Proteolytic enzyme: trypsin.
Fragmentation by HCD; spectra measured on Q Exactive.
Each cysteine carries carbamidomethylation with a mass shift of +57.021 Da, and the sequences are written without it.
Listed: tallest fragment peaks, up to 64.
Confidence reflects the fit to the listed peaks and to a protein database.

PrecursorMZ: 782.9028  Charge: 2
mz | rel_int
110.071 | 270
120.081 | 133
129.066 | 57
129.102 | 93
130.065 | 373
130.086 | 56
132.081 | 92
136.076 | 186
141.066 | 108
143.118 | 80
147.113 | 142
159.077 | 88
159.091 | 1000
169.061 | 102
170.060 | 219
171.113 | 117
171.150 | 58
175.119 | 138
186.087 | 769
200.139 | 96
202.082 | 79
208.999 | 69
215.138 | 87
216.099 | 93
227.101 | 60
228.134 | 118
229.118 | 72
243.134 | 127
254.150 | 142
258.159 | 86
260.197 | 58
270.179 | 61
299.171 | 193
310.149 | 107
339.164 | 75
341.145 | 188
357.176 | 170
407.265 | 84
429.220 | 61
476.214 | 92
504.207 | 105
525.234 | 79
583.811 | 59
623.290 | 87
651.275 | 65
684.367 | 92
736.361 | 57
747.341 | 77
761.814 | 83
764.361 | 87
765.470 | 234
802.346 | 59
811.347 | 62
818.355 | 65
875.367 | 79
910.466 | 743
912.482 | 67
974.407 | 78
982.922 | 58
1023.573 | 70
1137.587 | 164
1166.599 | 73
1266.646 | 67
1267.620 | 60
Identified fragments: y1+ +K = 147.113, y2+ +L = 260.197, y3+ +F = 407.265, y5+ +NY = 684.367, y7+ +PE = 910.466, y9+ +NL = 1137.587, y10+ +E = 1266.646, b2+ +AN = 186.087, b3+ +L = 299.171, y1-H2O+ = 129.102, y1-NH3+ = 130.086, b2-NH3+ = 169.061, b5-NH3+ = 525.234, int. NLE-H2O = 339.164, int. PEN = 341.145, int. NLE = 357.176, int. PENY = 504.207, int. PENYF = 651.275, int. PENYFL = 764.361, F immonium = 120.081, Y immonium = 136.076
Best candidate: ANLENLPENYFLK [99%]
Modified residues: none; Elemental formula: C72H109N17O22; Theoretical neutral mass: 1563.7933 Da; Error: -1.4 ppm; Share of listed intensity explained: 41%; Cleavages seen: 8 of 12; Organism: Verticillium dahliae; Neutral mass: 1563.791 Da; Residues the ladder does not order: A1-N2, N5-L6, P7-E8, N9-Y10